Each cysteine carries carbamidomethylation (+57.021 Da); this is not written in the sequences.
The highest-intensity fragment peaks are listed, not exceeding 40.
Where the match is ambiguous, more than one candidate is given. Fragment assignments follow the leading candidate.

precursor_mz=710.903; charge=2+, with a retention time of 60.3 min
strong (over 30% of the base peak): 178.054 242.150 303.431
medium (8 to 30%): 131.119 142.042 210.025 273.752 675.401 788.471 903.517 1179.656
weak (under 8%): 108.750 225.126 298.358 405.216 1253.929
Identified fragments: y6 at 675.401; y7 +L at 788.471; y8 +D at 903.517; y10 +YL at 1179.656; b2 +LQ at 242.150; b3 +Y at 405.216; b2-NH3 at 225.126
Top candidate: LQYLDLGFAKPR (probable)
Mods: none
Molecular formula: C67H105N17O17
Calculated mass: 1419.7874 Da
Matched intensity: 32%
Backbone bonds with an ion: 5 of 11
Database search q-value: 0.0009
Protein's organism: Drosophila virilis
Residues the ladder does not order: L1-Q2, G7-R12

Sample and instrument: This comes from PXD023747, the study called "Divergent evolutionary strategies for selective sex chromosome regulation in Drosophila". Source species: Drosophila virilis. Sample details: treatment: FLAG-only control pull-down; extract: anti-FLAG affinity purification, on-bead tryptic digest. The protein sample was treated with trypsin for digestion. Fragment spectra were generated by HCD and measured on Q Exactive HF.